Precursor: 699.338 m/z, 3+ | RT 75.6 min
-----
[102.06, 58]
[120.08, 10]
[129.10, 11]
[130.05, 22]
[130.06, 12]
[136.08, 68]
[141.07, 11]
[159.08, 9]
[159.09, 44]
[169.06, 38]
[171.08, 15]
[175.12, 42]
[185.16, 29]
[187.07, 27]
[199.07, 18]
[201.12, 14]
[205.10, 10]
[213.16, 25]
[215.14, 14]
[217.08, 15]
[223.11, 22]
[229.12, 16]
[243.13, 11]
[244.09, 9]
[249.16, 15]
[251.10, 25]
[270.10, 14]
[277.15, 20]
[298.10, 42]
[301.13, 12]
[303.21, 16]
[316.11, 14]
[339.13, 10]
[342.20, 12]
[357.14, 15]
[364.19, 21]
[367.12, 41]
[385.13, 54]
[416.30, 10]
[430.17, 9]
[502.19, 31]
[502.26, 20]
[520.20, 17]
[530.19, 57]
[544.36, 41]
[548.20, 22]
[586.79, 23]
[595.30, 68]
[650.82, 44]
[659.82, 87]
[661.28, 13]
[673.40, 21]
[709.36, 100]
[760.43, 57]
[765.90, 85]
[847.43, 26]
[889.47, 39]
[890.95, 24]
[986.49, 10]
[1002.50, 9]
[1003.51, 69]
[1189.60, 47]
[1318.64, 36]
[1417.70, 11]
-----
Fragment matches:
102.06	a1
136.08	imm Y
159.08	a2
159.09	imm W
169.06	b2-H2O
175.12	y1
185.16	internal LV-CO
187.07	b2
199.07	internal ES-H2O
201.12	internal VE-CO
213.16	internal LV
217.08	internal ES
223.11	internal SY-CO
229.12	internal VE
244.09	internal NE
249.16	internal YL-CO
251.10	internal SY
277.15	internal YL
298.10	b3-H2O
301.13	internal WN
303.21	y2
316.11	b3
342.20	internal LVE
364.19	internal SYL
385.13	b4-H2O
416.30	y3
430.17	internal EWN
502.26	y9 2+
544.36	y5
548.20	b5-H2O
586.79	y10-NH3 2+
595.30	y10 2+
650.82	y11-H2O 2+
659.82	y11 2+
661.28	b6-H2O
673.40	y6
709.36	y12 2+
760.43	y7
765.90	y13 2+
847.43	y14 2+
889.47	y8
890.95	y15 2+
986.49	y9-NH3
1003.51	y9
1189.60	y10
1318.64	y11
1417.70	y12
Best hit: EGESYLVEWNESEGAIKR (firm, 99%)
Modified residues: none
Elemental formula: C91H138N24O33
Monoisotopic mass: 2094.9858 Da
Bonds covered: 15 of 17
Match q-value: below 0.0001
Protein match: CTLH domain-containing protein (AXG93_392s1340, A0A176WRY7)
Position in protein: 575-592
Neutral mass: 2094.992 Da

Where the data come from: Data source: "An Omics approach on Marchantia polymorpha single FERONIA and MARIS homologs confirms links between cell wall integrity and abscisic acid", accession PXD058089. The origin of the sample is Marchantia polymorpha. Experimental condition: run type: fraction series; material: thallus with rhizoids; pooled conditions: Tak-1, Tak-2, Mpfer-1, Mpmri-1; extract: strong cation exchange fractionation; fraction: SCX fraction 8. Cleavage enzyme: trypsin. Peptides were fragmented with HCD and the spectra were recorded on Q Exactive Plus.